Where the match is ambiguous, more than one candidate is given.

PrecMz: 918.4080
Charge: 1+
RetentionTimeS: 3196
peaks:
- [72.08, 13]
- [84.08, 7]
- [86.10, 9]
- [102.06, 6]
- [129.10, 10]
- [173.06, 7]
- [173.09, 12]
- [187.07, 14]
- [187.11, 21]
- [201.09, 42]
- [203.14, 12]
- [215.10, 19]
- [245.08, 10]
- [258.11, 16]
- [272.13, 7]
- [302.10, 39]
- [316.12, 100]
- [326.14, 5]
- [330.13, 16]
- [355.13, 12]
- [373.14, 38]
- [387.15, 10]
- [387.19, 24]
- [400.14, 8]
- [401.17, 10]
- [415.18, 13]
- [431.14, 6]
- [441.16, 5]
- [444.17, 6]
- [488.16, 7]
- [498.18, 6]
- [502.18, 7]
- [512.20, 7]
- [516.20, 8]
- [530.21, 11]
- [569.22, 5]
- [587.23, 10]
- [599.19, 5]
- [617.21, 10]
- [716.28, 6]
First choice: AEDVDGEAL (very likely, 95%)
Calculated monoisotopic mass: 917.3978 Da
Matched intensity: 82%
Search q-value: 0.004
From protein: 60 kDa heat shock protein, mitochondrial (HSPD1, P10809)
Residues: 275-283
Measured neutral mass: 917.401 Da
Stretches of unproven order: A1-E2, A8-L9
Fragment annotation: Imm-V = 72.08 | Imm-L/I = 86.10 | Imm-E = 102.06 | int(DG) = 173.06 | a(2) = 173.09 | int(GE) = 187.07 | int(DV-CO) = 187.11 | b(2) = 201.09 | y(2) = 203.14 | int(DV) = 215.10 | int(ED) = 245.08 | int(GEA) = 258.11 | int(VDG) = 272.13 | int(DGE) = 302.10 | b(3) = 316.12 | int(DVD) = 330.13 | int(DGEA) = 373.14 | int(DVDG) = 387.15 | a(4) = 387.19 | int(VDGE) = 401.17 | b(4) = 415.18 | b(5)-H2O = 512.20 | b(5) = 530.21 | b(6)-H2O = 569.22 | b(6) = 587.23 | b(7) = 716.28

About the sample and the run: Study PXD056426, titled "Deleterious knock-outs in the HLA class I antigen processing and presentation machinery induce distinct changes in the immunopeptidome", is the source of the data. Derived from Homo sapiens. The sample: strain: HAP1; material: cultured cells; extract: HLA class I immunopeptides (W6/32 immunoprecipitation). A protease was not used on the sample before the peptides were measured. Instrument = Q Exactive HF; fragmentation = HCD.